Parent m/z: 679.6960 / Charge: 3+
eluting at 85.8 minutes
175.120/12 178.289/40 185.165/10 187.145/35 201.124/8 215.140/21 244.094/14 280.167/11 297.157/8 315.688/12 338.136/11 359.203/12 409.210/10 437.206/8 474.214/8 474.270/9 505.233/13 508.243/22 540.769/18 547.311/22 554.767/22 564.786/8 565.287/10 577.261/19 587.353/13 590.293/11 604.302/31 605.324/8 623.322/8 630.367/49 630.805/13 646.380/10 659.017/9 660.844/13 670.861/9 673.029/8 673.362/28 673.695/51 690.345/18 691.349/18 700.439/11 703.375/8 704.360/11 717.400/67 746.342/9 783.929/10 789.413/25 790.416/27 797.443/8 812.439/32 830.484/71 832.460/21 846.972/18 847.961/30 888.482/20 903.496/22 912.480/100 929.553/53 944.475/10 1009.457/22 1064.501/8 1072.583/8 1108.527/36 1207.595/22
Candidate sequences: no reliable match
Observed mass: 2036.066 Da

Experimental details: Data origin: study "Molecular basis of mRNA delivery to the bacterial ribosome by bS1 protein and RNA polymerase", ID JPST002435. Sample organism: Escherichia coli. Sample details: fraction: peptide SEC fraction 8. Protein cleavage by trypsin. Data were collected with HCD fragmentation on Orbitrap Fusion Lumos.